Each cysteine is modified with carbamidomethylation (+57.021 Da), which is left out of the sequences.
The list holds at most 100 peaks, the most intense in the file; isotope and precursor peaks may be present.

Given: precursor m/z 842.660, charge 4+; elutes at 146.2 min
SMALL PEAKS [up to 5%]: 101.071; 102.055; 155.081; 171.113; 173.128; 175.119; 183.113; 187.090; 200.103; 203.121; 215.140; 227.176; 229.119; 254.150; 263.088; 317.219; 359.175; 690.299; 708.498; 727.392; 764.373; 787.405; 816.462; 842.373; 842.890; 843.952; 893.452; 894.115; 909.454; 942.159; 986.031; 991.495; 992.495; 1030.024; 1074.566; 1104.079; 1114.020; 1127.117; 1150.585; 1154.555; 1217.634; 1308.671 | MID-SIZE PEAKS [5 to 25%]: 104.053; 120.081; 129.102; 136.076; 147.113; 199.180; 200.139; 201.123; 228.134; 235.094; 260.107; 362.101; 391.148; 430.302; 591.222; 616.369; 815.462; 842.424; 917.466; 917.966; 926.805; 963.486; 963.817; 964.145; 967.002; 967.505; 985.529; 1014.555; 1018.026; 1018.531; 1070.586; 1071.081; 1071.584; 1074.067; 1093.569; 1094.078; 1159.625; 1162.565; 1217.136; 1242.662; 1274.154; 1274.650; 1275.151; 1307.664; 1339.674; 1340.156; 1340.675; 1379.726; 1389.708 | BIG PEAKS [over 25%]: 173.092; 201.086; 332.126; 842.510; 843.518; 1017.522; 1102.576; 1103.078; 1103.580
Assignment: AEMMQVMDDIGLTVM(+15.99)LGHHEVAQAQGEIGIK
Confidence: secure, 99%
Modified residues: oxidation on M15
Explained intensity: 66%
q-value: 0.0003
Observed mass: 3366.611 Da
Fragment matches: 147.113 y1, 317.219 y3, 430.302 y4, 616.369 y6, 815.462 y8, 1014.555 y10, 1242.662 y12, 1379.726 y13, 787.405 y15^2, 917.466 y17^2, 967.002 y18^2, 1017.522 y19^2, 1074.067 y20^2, 1102.576 y21^2, 1274.154 y24^2, 1339.674 y25^2, 893.452 y25^3, 201.086 b2, 332.126 b3, 591.222 b5, 690.299 b6, 129.102 y1-H2O, 727.392 y7-NH3, 985.529 y19-CH4SO^2, 1070.586 y21-CH4SO^2, 1093.569 y21-H2O^2, 1307.664 y25-CH4SO^2, 173.092 a2, 171.113 int. IG, 173.128 int. TV-CO, 183.113 int. TV-H2O, 200.103 int. AQ, 200.139 int. QV-CO, 201.123 int. TV, 215.140 int. LT, 228.134 int. QV, 229.119 int. DI, 235.094 int. MM-CO, 260.107 int. MQ, 263.088 int. MM, 359.175 int. MQV, 362.101 int. MDD, 391.148 int. MMQ, 101.071 imm(Q), 102.055 imm(E), 104.053 imm(M), 816.462 y8 13C, 917.966 y17^2 13C, 967.505 y18^2 13C, 986.031 y19-CH4SO^2 13C, 1018.026 y19^2 13C, 1018.531 y19^2 13C2, 1071.081 y21-CH4SO^2 13C, 1071.584 y21-CH4SO^2 13C2, 1074.566 y20^2 13C, 1094.078 y21-H2O^2 13C, 1103.078 y21^2 13C, 1103.580 y21^2 13C2, 1104.079 y21^2 13C3, 1274.650 y24^2 13C, 1275.151 y24^2 13C2

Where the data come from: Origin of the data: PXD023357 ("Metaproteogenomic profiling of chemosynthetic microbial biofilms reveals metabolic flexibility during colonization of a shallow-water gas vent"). The sample: organism: microbial mat metagenome (Epsilon- and Gammaproteobacteria); material: filamentous microbial biofilm; setting: shallow-water marine gas vent, about 3 m depth; extract: total protein, Laemmli buffer and urea, in-gel trypsin digest; method: label-free nanoLC-MS/MS, C18, Q Exactive HF, data-dependent acquisition. Enzyme used for proteolysis: trypsin.